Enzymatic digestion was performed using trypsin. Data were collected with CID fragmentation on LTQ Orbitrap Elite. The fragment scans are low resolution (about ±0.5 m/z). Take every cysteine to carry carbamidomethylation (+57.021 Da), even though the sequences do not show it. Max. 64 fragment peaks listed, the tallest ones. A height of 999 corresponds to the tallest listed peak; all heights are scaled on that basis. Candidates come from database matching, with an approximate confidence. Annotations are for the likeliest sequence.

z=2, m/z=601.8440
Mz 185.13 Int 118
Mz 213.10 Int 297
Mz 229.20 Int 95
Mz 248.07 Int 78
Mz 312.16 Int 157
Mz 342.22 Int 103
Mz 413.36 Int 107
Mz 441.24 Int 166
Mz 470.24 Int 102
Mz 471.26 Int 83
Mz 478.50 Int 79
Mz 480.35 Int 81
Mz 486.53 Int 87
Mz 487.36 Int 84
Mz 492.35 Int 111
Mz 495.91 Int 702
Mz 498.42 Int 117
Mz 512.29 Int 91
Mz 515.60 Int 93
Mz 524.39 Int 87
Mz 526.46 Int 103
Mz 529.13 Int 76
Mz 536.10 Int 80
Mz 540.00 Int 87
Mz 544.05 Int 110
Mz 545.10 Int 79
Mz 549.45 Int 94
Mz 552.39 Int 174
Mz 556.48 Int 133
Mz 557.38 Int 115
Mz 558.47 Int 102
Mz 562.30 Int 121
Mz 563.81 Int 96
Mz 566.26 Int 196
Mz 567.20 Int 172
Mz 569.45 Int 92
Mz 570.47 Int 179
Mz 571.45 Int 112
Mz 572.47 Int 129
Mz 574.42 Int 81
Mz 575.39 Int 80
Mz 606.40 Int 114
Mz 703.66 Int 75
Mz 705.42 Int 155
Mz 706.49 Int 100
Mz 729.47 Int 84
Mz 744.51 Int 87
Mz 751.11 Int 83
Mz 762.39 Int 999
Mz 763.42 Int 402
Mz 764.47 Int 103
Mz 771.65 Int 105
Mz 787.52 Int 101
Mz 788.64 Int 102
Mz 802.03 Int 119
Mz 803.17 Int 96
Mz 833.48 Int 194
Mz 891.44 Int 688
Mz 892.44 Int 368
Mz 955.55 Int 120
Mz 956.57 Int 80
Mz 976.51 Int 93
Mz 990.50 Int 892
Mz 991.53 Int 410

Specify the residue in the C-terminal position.
Lysine, symbol K.

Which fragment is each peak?
* 248.07 = y2 +TK
* 492.35 = y4 +MI
* 606.40 = y5 +N
* 705.42 = y6 +V
* 762.39 = y7 +G
* 891.44 = y8 +E
* 990.50 = y9 +V
* 495.91 = y9^2+
* 552.39 = y10^2+ +L
* 213.10 = b2 +VL
* 312.16 = b3 +V
* 441.24 = b4 +E
* 498.42 = b5 +G
* 955.55 = b9
* 480.35 = b5-18
* 185.13 = a2
* 763.42 = y7 isotope
* 892.44 = y8 isotope
* 956.57 = b9 isotope
* 991.53 = y9 isotope

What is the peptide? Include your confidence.
VLVEGVNMITK
Match confidence: 0.99
Alternative assignments: none

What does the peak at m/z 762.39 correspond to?
What appears at m/z 762.39 is y7, namely the last 7 residues (GVNMITK), charge 1+.

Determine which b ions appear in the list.
b2, b3, b4, b5 and b9.

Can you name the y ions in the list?
y2, y4, y5, y6, y7, y8, y9 and y10.